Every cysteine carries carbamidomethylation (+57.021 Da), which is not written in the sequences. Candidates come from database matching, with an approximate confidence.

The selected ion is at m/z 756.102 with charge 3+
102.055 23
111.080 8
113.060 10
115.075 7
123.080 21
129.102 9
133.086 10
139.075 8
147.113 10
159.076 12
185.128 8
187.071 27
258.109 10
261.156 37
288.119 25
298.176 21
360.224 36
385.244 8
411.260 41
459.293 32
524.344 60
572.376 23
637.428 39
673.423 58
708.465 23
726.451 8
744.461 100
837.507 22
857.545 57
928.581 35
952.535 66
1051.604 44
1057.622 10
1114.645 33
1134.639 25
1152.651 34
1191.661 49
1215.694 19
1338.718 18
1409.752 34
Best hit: SPLLIIAEDVTGEALATLVVNK
How sure: high, 95%
Chemical formula: C102H176N24O33; Calculated mass: 2265.2832 Da; Intensity explained: 94%; Measured neutral mass: 2265.284 Da; Residues whose order the peaks leave open: S1-L3
Fragment ions: 102.06: Imm-E | 129.10: y(1)-18 | 147.11: y(1) | 159.08: int. TG | 185.13: int. IA | 187.07: int. GE | 258.11: int. GEA | 261.16: y(2) | 288.12: int. TGE | 298.18: b(3) | 360.22: y(3) | 385.24: int. ATLV | 411.26: b(4) | 459.29: y(4) | 524.34: b(5) | 572.38: y(5) | 637.43: b(6) | 673.42: y(6) | 708.47: b(7) | 726.45: y(7)-18 | 744.46: y(7) | 837.51: b(8) | 857.55: y(8) | 928.58: y(9) | 952.54: b(9) | 1051.60: b(10) | 1057.62: y(10) | 1114.65: y(11) | 1134.64: b(11)-18 | 1152.65: b(11) | 1191.66: b(12)-18 | 1215.69: y(12) | 1338.72: b(13) | 1409.75: b(14)

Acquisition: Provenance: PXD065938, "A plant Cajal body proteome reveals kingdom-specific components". Sample source (organism): Nicotiana benthamiana. Sample details: material: leaf nuclear fractions and isolated Cajal bodies; extract: fluorescence-activated sorted nuclei and particles, crosslink reversed; method: label-free, Orbitrap Exploris 480, top20 HCD; pooled peak list. Protein digestion was performed with trypsin. Fragments with a clear isotope pattern were recalculated as singly charged ions.